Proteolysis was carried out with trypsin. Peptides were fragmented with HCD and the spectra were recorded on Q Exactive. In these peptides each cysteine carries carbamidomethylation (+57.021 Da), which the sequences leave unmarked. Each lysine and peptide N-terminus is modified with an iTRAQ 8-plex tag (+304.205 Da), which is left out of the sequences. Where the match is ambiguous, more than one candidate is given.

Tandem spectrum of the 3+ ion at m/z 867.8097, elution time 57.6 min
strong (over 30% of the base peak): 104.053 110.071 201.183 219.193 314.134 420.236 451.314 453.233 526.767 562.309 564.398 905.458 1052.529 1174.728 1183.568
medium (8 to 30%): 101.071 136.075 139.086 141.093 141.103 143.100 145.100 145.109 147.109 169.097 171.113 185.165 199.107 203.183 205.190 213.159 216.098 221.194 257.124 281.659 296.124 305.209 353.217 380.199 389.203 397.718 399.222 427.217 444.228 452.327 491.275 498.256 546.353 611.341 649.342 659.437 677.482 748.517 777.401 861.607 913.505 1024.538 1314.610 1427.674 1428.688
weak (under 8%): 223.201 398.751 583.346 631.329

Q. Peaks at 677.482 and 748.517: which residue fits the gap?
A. Between the peaks lies a gap of 71.035, matching alanine (A), for which the residue mass is 71.037.

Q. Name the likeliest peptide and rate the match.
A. DAASQQFMMLPTDIALLK
Posterior probability: 99%

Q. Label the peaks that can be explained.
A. 451.314 (y1+), 564.398 (y2+), 677.482 (y3+), 748.517 (y4+), 861.607 (y5+), 1174.728 (y8+), 420.236 (b1+), 491.275 (b2+), 562.309 (b3+), 649.342 (b4+), 777.401 (b5+), 905.458 (b6+), 1052.529 (b7+), 1183.568 (b8+), 1314.610 (b9+), 1427.674 (b10+), 631.329 (b4-H2O+), 171.113 (internal PT-CO), 199.107 (internal PT), 216.098 (internal SQ), 257.124 (internal QQ), 296.124 (internal PTD-H2O), 314.134 (internal PTD), 427.217 (internal LPTD), 498.256 (internal PTDIA), 611.341 (internal PTDIAL), 101.071 (imm(Q)), 104.053 (imm(M)), 305.209 (intact tag), 1428.688 (b10+ isotope)

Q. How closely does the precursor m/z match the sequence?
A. The computed m/z is 867.8129; the error is therefore -3.6 ppm.